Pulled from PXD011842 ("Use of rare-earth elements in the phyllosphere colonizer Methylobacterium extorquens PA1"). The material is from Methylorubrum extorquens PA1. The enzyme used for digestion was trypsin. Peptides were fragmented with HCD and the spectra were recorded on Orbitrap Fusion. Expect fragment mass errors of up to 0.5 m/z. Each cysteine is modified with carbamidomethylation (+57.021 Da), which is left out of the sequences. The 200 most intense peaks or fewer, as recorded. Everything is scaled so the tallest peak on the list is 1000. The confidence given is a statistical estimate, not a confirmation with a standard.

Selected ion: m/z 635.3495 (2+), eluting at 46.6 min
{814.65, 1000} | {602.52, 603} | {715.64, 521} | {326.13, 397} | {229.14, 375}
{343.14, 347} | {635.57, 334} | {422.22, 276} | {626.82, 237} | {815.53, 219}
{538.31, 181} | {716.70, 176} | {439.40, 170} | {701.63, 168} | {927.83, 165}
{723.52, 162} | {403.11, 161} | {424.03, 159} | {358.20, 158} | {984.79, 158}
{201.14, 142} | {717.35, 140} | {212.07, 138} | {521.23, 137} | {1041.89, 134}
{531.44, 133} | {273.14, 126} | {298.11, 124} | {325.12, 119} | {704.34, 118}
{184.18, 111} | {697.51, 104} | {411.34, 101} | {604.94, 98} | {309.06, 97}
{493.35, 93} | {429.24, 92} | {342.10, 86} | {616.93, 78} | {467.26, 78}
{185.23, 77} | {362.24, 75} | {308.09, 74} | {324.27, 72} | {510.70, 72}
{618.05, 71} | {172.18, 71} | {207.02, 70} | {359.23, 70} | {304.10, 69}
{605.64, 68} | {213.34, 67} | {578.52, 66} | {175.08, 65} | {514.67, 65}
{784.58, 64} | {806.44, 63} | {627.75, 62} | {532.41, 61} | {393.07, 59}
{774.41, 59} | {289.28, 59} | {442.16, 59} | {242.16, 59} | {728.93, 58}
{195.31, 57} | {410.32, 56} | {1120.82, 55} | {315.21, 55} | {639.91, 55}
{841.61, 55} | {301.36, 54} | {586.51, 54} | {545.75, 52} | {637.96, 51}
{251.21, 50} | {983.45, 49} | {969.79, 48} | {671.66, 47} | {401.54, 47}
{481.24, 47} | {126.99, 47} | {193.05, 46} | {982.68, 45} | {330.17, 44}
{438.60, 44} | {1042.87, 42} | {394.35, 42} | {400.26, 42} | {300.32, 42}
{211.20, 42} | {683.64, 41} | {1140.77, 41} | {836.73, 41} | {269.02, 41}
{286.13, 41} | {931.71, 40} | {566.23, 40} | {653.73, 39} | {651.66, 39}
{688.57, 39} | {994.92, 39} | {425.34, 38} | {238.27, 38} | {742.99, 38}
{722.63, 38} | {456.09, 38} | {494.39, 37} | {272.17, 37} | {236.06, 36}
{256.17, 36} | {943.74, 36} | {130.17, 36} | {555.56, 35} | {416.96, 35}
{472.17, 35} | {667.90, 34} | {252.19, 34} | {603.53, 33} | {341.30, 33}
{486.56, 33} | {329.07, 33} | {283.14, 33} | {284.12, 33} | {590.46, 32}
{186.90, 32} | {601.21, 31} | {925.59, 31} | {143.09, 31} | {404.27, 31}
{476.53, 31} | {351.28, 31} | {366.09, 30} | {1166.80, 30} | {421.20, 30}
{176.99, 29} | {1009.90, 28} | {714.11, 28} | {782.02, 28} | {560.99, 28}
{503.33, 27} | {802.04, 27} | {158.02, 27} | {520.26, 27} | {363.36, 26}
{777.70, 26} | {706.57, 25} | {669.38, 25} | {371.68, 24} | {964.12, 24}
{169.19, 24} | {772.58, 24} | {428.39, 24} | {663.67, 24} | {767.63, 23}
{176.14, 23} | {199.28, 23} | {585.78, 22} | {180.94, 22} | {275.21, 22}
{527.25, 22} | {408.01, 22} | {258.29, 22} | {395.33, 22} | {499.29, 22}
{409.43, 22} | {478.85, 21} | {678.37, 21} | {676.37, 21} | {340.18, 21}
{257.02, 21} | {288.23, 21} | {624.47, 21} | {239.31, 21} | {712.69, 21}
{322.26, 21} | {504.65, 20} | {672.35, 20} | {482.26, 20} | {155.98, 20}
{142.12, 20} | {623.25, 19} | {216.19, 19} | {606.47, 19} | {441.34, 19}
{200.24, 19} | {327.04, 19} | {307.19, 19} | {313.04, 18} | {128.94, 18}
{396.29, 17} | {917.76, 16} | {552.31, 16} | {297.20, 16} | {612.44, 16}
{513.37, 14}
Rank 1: NNGGIVIAQVER (almost certain)
Mods: none
Mass error: +0.6 ppm
Share of listed intensity explained: 39%
Cleavages seen: 7 of 11
Neutral mass: 1268.684 Da
Order taken from the database: Q9-R12
Peak assignments:
- a2, 201.14
- b2-NH3, 212.07
- b2, 229.14
- a3, 258.29
- b4-H2O, 325.12
- b4-NH3, 326.13
- b4, 343.14
- b5-NH3, 439.40
- y4, 531.44
- y4 13C, 532.41
- b6-NH3, 538.31
- b6, 555.56
- y5, 602.52
- y5 13C, 603.53
- p-H2O²⁺, 626.82
- y6-H2O, 697.51
- y6, 715.64
- y6 13C, 716.70
- y7, 814.65
- y7 13C, 815.53
- y8, 927.83
- y9, 984.79
- y10, 1041.89
- y10 13C, 1042.87